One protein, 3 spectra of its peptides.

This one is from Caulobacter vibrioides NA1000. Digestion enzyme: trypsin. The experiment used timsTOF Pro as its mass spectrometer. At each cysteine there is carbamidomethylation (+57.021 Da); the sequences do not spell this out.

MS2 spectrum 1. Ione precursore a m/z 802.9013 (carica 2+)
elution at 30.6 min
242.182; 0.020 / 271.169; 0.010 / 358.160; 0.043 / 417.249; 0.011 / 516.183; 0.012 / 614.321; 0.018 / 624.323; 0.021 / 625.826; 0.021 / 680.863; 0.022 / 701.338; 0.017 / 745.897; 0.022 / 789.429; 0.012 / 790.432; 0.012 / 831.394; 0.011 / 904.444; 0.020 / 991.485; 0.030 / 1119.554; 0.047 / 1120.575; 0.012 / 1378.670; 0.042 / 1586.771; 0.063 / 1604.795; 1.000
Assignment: DELKQSDMQIELR [99%]
Marked peaks:
358.16	b3
417.25	y3
614.32	b5
624.32	y10(2+)
680.86	y11(2+)
701.34	b6
789.43	y6
904.44	y7
991.49	y8
1119.55	y9
1604.80	prec

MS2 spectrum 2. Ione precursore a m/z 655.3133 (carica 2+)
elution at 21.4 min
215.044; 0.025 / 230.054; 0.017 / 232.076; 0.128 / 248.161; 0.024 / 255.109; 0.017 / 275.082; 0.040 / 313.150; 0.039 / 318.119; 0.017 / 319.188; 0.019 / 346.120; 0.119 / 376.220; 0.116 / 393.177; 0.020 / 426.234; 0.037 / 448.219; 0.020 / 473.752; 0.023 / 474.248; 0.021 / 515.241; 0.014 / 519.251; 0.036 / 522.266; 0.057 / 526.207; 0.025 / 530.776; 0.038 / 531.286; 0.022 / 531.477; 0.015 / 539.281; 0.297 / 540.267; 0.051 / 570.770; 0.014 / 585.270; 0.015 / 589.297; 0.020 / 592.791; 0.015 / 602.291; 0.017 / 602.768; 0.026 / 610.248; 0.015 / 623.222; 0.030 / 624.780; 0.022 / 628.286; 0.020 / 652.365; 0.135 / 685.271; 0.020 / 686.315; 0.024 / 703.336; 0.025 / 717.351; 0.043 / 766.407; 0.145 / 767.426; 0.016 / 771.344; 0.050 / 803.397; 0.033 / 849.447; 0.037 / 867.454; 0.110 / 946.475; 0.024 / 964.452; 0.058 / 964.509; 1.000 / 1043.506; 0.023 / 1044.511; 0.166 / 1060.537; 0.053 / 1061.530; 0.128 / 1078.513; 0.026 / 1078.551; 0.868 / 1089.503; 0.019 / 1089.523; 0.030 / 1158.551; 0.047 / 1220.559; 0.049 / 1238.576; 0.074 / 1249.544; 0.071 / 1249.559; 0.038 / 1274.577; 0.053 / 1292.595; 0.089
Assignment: ACNPTNLYGATK [99%]
Marked peaks:
232.08	b2
248.16	y2
275.08	CN internal
313.15	NPT internal
318.12	a3
346.12	b3
376.22	y4
393.18	YGAT internal
426.23	PTNL internal
448.22	NLYG internal
473.75	y9-H2O(2+)
474.25	y9-NH3(2+)
526.21	b5-H2O
530.78	y10-H2O(2+)
539.28	y5
589.30	PTNLY internal
652.37	y6
766.41	y7
771.34	b7
849.45	y8-H2O
867.45	y8
964.51	y9
1060.54	y10-H2O
1061.53	y10-NH3
1078.55	y10
1220.56	y11-H2O
1238.58	y11

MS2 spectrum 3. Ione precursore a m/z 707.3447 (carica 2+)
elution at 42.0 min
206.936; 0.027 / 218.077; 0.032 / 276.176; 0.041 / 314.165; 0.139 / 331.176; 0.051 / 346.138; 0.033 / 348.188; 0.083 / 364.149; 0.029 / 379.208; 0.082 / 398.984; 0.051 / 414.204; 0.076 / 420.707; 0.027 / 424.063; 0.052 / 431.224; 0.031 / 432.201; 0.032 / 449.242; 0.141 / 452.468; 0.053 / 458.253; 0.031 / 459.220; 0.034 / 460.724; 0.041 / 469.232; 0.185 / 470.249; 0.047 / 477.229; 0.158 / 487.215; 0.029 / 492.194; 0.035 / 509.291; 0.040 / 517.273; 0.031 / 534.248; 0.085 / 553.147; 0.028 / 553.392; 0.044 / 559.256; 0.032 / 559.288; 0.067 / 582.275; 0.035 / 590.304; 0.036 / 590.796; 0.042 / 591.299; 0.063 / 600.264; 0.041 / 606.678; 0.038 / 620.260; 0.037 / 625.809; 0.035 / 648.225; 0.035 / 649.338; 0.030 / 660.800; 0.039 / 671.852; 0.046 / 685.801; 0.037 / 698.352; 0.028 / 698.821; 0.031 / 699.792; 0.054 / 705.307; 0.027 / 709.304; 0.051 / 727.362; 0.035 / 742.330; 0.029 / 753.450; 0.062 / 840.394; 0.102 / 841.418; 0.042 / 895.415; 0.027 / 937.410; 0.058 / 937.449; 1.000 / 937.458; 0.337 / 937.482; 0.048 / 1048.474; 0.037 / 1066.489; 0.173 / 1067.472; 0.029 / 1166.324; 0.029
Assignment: YAIEPNFAEFGR [99%]
Marked peaks:
348.19	b3
379.21	y3
420.71	y7(2+)
459.22	b4-H2O
460.72	y8-NH3(2+)
469.23	y8(2+)
477.23	b4
590.30	y10(2+)
625.81	y11(2+)
698.35	prec-H2O(2+)
698.82	prec-NH3(2+)
840.39	y7
937.45	y8
1048.47	y9-H2O
1066.49	y9

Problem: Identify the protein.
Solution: UDP-N-acetylglucosamine 4,6-dehydratase (CCNA_00233, A0A0H3C4S3).

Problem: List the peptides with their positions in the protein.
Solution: DELKQSDMQIELR (48-60), ACNPTNLYGATK (144-155), YAIEPNFAEFGR (293-304).

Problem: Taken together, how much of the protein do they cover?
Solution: 11% of the sequence (37 out of 345 residues).